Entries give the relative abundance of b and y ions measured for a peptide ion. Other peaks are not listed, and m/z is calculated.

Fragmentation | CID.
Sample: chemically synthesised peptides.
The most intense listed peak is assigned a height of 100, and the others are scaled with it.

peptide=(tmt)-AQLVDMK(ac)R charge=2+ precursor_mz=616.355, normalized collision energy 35
175.12 2 y1
301.21 9 b1
345.22 2 y2
429.27 12 b2
476.26 94 y3
542.35 14 b3
591.29 7 y4
641.42 13 b4
690.36 7 y5
756.45 100 b5
803.44 8 y6
887.49 10 b6
931.50 7 y7
1057.59 10 b7

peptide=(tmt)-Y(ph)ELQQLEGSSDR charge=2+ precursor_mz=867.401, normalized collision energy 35
290.15 4 y2
377.18 9 y3
446.21 5 y8(2+)
464.21 9 y4
473.20 17 b1
521.23 84 y5
602.24 35 b2
631.30 2 y11(2+)
650.27 34 y6
715.33 34 b3
763.36 37 y7
843.39 75 b4
891.42 31 y8
971.44 48 b5
1019.48 18 y9
1084.53 48 b6
1132.56 26 y10
1213.57 100 b7
1261.60 20 y11
1270.59 15 b8
1357.62 9 b9
1444.66 3 b10
1559.68 52 b11

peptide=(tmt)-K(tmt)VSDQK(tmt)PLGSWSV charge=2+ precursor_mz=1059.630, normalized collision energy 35
587.43 18 b1
673.37 9 y10(2+)
686.50 16 b2
687.44 24 b6(2+)
716.89 1 y11(2+)
735.97 4 b7(2+)
745.39 11 y7
773.53 4 b3
792.51 17 b8(2+)
821.02 14 b9(2+)
864.53 15 b10(2+)
888.56 100 b4
957.57 19 b11(2+)
1001.09 21 b12(2+)
1016.61 12 b5
1102.65 7 y8
1230.70 37 y9
1345.73 8 y10
1373.87 18 b6
1432.76 6 y11
1531.83 7 y12

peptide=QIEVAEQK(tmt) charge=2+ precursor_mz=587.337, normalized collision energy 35
242.15 11 b2
352.71 8 y4(2+)
371.19 24 b3
376.28 100 y1
402.24 46 y5(2+)
466.77 30 y6(2+)
470.26 24 b4
504.33 83 y2
523.31 15 y7(2+)
541.30 28 b5
633.38 73 y3
670.34 22 b6
704.41 85 y4
798.40 22 b7
803.48 24 y5
932.53 29 y6
1045.61 1 y7

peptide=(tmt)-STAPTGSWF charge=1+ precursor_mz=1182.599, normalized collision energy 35
418.25 26 b2
489.29 81 b3
586.34 4 b4
687.39 25 b5
694.32 59 y6
744.41 33 b6
765.36 16 y7
831.44 99 b7
866.40 3 y8
1017.52 100 b8

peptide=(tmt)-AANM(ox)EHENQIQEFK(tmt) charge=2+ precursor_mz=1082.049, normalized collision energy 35
376.28 50 y1
486.29 25 b3
523.34 75 y2
652.39 50 y3
762.37 50 b5
780.45 75 y4
893.53 50 y5
899.42 50 b6
931.95 25 y13(2+)
1021.59 50 y6
1028.47 75 b7
1135.63 100 y7
1264.67 75 y8
1270.57 25 b9
1383.65 50 b10
1401.73 100 y9
1640.75 25 b12
1787.82 25 b13

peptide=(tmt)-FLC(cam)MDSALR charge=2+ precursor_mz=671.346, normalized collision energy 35
359.24 2 y3
377.24 14 b1
446.27 89 y4
483.23 2 y8(2+)
490.32 10 b2
561.30 3 y5
650.35 13 b3
692.34 4 y6
781.39 5 b4
852.37 11 y7
896.42 100 b5
965.45 23 y8
983.45 6 b6
1054.49 17 b7
1167.57 15 b8

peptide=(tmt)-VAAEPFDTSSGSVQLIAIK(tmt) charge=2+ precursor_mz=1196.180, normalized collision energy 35
376.28 21 y1
400.28 18 b2
471.31 27 b3
489.36 17 y2
560.40 44 y3
600.36 100 b4
673.48 18 y4
697.41 4 b5
786.57 13 y5
844.48 12 b6
896.51 8 y15(2+)
914.62 20 y6
959.50 95 b7
961.03 34 y16(2+)
1013.69 8 y7
1032.06 2 y18(2+)
1060.55 13 b8
1100.72 9 y8
1147.58 12 b9
1157.75 16 y9
1234.62 7 b10
1244.78 13 y10
1291.64 5 b11
1331.81 16 y11
1378.67 10 b12
1432.86 97 y12
1477.74 14 b13
1547.88 14 y13
1605.80 16 b14
1694.95 4 y14
1718.88 20 b15
1792.01 96 y15
1831.96 30 b16
1903.00 19 b17
1921.05 10 y16
1992.09 5 y17